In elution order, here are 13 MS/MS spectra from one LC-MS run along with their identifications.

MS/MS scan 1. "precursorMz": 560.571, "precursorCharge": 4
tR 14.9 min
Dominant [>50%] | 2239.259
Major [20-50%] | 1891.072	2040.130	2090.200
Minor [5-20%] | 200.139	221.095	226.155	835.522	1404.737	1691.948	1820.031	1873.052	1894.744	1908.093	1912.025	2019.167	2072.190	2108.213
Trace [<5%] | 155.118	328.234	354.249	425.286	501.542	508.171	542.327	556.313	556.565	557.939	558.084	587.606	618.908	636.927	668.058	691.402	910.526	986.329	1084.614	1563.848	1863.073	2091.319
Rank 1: AKKHNKKGLKKMQANNAKAM, 90%
Modifications: none; Elemental formula: C95H171N33O25S2; Order not fixed by the main ion series: H4-K7, G8-N16
Peak annotations: 200.139 (b2); 221.095 (y2); 328.234 (b3); 556.313 (parent-NH3^4); 556.565 (parent-NH3^4 13C); 835.522 (b7); 910.526 (b16^2); 1084.614 (y19^2); 1404.737 (y13); 1820.031 (b16); 1863.073 (a17); 1873.052 (b17-H2O); 1891.072 (b17); 1912.025 (y17); 2019.167 (b18); 2040.130 (y18); 2072.190 (b19-H2O); 2090.200 (b19); 2239.259 (parent)

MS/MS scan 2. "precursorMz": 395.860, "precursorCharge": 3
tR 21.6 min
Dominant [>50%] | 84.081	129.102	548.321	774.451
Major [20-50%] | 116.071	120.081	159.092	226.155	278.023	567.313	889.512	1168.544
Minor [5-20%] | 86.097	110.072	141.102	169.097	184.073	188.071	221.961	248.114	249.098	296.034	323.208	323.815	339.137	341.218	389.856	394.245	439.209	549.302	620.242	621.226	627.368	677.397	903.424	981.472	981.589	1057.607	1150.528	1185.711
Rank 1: QHQEDSKKW, 90%
Modifications: none; Elemental formula: C51H76N16O17; Order not fixed by the main ion series: Q1-D5, S6-K8
Peak annotations: 84.081 (immonium K-NH3); 110.072 (immonium H); 159.092 (immonium W); 248.114 (b2-H2O); 249.098 (b2-NH3); 389.856 (parent-H2O^3); 548.321 (y4); 620.242 (b5-H2O); 621.226 (b5-NH3); 903.424 (y7-NH3); 981.472 (b8)

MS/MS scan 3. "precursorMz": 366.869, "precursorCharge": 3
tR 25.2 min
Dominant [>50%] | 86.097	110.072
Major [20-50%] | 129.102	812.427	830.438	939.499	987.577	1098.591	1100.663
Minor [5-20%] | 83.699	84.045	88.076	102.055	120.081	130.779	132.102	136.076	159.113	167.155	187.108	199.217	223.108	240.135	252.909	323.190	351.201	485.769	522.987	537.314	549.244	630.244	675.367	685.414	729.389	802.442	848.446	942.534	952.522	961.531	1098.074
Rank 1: LHRQASHHI, 90%
Modifications: none; Elemental formula: C47H75N19O12; Order not fixed by the main ion series: L1-H2, R3-H7
Peak annotations: 84.045 (immonium Q-NH3); 86.097 (immonium L/I); 110.072 (immonium H); 132.102 (y1); 675.367 (b6-H2O); 802.442 (a7); 812.427 (b7-H2O); 830.438 (b7); 848.446 (y7); 1098.591 (parent)

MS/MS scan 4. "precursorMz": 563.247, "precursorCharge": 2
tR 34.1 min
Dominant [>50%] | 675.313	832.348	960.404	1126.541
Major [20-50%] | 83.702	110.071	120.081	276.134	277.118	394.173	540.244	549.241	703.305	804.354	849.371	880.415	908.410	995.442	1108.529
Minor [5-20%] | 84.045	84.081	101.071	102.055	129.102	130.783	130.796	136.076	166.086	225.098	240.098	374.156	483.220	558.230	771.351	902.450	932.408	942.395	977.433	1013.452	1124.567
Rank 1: HHHAGYEQF, 99%
Modifications: none; Elemental formula: C51H64N16O14; Order not fixed by the main ion series: H1-A4
Peak annotations: 84.045 (immonium E-H2O); 101.071 (immonium Q); 102.055 (immonium E); 110.071 (immonium H); 120.081 (immonium F); 136.076 (immonium Y); 166.086 (y1); 276.134 (y2-H2O); 277.118 (y2-NH3); 394.173 (b3-H2O); 483.220 (b4); 540.244 (b5); 675.313 (a6); 703.305 (b6); 804.354 (a7); 832.348 (b7); 932.408 (a8); 942.395 (b8-H2O); 960.404 (b8)
Probable second peptide in the scan: SHNRFEHSL [z=2] - 225.098 (b2); 771.351 (b6); 902.450 (y7); 908.410 (b7); 995.442 (b8)

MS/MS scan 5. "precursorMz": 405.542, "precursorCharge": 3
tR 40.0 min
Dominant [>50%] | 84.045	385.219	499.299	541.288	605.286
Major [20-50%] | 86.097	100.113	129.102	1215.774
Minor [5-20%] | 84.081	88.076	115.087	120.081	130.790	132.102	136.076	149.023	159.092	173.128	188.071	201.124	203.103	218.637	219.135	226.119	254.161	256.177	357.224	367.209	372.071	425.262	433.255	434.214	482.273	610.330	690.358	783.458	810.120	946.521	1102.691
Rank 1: RVEPQPRM[Oxidation]W, 98%
Modifications: oxidation on M8; Elemental formula: C53H83N17O14S; Order not fixed by the main ion series: R1-V2, P6-W9
Peak annotations: 84.045 (immonium E-H2O); 120.081 (b2-NH3^2); 159.092 (immonium W); 256.177 (b2); 357.224 (a3); 367.209 (b3-H2O); 385.219 (b3); 482.273 (b4); 541.288 (y4-CH4SO); 605.286 (y4); 610.330 (b5); 690.358 (b6-NH3); 946.521 (b8-CH4SO)

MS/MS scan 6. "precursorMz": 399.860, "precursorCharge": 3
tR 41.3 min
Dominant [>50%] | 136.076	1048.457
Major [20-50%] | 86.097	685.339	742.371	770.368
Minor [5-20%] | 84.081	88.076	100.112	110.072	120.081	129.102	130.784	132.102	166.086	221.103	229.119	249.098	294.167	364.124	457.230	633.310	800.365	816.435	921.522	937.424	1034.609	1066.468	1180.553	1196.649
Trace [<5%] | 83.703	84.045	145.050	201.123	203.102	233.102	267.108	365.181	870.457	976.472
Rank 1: EHDIRHYDL, 90%
Modifications: none; Elemental formula: C52H76N16O17; Order not fixed by the main ion series: E1-H2, I4-D8
Peak annotations: 84.045 (immonium E-H2O); 86.097 (immonium L/I); 110.072 (immonium H); 132.102 (y1); 136.076 (immonium Y); 229.119 (y2-H2O); 249.098 (b2-H2O); 267.108 (b2); 294.167 (internal-RH); 364.124 (b3-H2O); 457.230 (y7-H2O^2); 633.310 (b5-H2O); 685.339 (y5-H2O); 770.368 (b6-H2O); 816.435 (y6); 1048.457 (b8-H2O); 1066.468 (b8)

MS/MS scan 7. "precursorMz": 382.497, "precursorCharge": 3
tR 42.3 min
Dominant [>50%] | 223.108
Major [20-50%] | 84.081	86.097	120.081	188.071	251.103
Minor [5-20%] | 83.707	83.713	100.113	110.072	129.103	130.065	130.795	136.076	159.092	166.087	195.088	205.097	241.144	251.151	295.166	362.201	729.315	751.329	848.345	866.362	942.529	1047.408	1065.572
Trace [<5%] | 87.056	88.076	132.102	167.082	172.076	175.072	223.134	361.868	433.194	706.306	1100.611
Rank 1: GHTHFGNDNF, 99%
Modifications: none; Elemental formula: C50H64N16O16; Order not fixed by the main ion series: G1-H2, T3-H4, F5-N7
Peak annotations: 87.056 (immonium N); 110.072 (immonium H); 120.081 (immonium F); 166.087 (y1); 195.088 (b2); 433.194 (b4); 751.329 (b7); 848.345 (b8-H2O); 866.362 (b8)

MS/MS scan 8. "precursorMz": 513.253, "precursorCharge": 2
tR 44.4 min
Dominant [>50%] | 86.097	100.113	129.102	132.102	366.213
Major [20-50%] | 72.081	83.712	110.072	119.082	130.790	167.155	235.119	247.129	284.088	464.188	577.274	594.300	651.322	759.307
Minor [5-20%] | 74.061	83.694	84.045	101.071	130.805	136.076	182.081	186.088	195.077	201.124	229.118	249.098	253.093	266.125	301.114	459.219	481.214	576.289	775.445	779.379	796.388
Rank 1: QHSQLGQDL, 99%
Modifications: none; Elemental formula: C42H68N14O16; Order not fixed by the main ion series: Q1-H2, S3-Q4
Peak annotations: 84.045 (immonium Q-NH3); 86.097 (immonium L/I); 101.071 (a1); 110.072 (immonium H); 132.102 (y1); 186.088 (internal-GQ); 229.118 (y2-H2O); 247.129 (y2); 249.098 (b2-NH3); 266.125 (b2); 301.114 (internal-GQD); 464.188 (b4-NH3); 481.214 (b4); 576.289 (b5-H2O); 577.274 (b5-NH3); 594.300 (b5); 651.322 (b6); 779.379 (b7)

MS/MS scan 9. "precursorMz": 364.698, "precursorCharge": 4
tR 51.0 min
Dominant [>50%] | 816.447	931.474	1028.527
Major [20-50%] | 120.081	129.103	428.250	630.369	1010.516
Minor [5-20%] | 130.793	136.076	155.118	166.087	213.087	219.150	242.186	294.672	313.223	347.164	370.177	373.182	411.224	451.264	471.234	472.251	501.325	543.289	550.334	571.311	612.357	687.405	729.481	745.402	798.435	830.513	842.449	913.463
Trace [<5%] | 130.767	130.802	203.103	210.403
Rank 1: KLADPDEVARRW, 99%
Modifications: none; Elemental formula: C64H102N20O19; Order not fixed by the main ion series: K1-L2, A9-W12
Peak annotations: 213.087 (internal-DP); 242.186 (b2); 294.672 (y4^2); 313.223 (b3); 411.224 (b4-NH3); 428.250 (b4); 571.311 (y4-NH3); 687.405 (y5); 798.435 (y6-H2O); 816.447 (y6); 913.463 (y7-H2O); 931.474 (y7); 1010.516 (y8-H2O); 1028.527 (y8)

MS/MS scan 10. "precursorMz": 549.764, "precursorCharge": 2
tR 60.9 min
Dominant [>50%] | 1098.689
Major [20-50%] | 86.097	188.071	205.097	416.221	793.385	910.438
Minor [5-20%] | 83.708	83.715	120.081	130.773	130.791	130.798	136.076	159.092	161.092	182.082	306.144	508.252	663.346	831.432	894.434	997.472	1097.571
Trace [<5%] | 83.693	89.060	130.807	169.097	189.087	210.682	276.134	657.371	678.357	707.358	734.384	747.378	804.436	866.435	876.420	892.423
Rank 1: TSYRIGDTW, 99%
Modifications: none; Elemental formula: C49H71N13O16; Order not fixed by the main ion series: I5-G6
Peak annotations: 86.097 (immonium L/I); 136.076 (immonium Y); 159.092 (immonium W); 161.092 (a2); 189.087 (b2); 205.097 (y1); 306.144 (y2); 508.252 (b4); 678.357 (b6); 747.378 (y6); 793.385 (b7); 866.435 (a8); 876.420 (b8-H2O); 894.434 (b8); 910.438 (y7); 997.472 (y8)

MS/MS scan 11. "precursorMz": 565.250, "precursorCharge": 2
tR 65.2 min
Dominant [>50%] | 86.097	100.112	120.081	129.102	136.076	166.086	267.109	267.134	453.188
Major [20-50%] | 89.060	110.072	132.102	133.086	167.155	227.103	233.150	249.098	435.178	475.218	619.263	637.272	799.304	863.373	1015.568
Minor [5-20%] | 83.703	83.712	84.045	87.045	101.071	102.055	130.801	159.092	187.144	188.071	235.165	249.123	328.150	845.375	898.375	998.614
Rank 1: EHWPSPETF, 99%
Modifications: none; Elemental formula: C53H68N12O16; Order not fixed by the main ion series: E1-H2, P4-S5, P6-E7
Peak annotations: 84.045 (immonium E-H2O); 102.055 (a1); 110.072 (immonium H); 120.081 (immonium F); 159.092 (immonium W); 166.086 (y1); 227.103 (internal-PE); 249.098 (b2-H2O); 249.123 (y2-H2O); 267.109 (b2); 267.134 (y2); 328.150 (internal-PET); 435.178 (b3-H2O); 453.188 (b3); 475.218 (y4-H2O); 619.263 (b5-H2O); 637.272 (b5); 845.375 (y7-H2O); 863.373 (b7)

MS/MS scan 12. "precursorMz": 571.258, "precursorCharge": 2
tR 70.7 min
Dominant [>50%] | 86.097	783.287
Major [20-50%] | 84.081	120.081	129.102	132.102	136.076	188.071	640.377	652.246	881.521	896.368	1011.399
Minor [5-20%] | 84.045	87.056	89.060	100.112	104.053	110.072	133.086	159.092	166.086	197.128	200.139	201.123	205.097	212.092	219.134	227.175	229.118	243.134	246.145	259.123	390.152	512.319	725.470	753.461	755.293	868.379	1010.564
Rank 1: DHHFDMINI, 99%
Modifications: none; Elemental formula: C50H72N14O15S; Order not fixed by the main ion series: D1-H3, F4-D5
Peak annotations: 86.097 (immonium L/I); 87.056 (immonium N); 104.053 (immonium M); 110.072 (immonium H); 120.081 (immonium F); 132.102 (y1); 229.118 (y2-NH3); 246.145 (y2); 390.152 (b3); 652.246 (b5); 755.293 (a6); 783.287 (b6); 868.379 (a7); 896.368 (b7)

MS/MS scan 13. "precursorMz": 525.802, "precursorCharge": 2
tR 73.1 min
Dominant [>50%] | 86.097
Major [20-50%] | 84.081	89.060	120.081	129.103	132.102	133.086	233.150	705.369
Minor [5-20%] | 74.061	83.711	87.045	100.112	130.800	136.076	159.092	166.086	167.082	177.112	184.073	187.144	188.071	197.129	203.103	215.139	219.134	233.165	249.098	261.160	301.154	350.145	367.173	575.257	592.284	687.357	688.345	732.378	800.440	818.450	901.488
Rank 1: QHTPQLLTL, 99%
Modifications: none; Elemental formula: C47H79N13O14; Order not fixed by the main ion series: Q1-T3, P4-Q5
Peak annotations: 74.061 (immonium T); 86.097 (immonium L/I); 132.102 (y1); 215.139 (y2-H2O); 233.150 (y2); 249.098 (b2-NH3); 350.145 (b3-NH3); 367.173 (b3); 575.257 (b5-NH3); 592.284 (b5); 687.357 (b6-H2O); 688.345 (b6-NH3); 705.369 (b6); 800.440 (b7-H2O); 818.450 (b7); 901.488 (b8-H2O)

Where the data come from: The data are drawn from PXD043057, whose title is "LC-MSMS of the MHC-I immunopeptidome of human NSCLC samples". Species sampled: Homo sapiens. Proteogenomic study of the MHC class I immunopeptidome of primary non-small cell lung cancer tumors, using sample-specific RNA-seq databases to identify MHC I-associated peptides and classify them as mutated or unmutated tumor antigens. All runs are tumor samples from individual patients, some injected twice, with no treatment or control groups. Sample details: material: lung tumor tissue; clinical group: non-small cell lung carcinoma; extract: MHC class I immunoprecipitation (W6/32), eluted peptides. Digestion enzyme: none used. The mass spectrometer was orbitrap.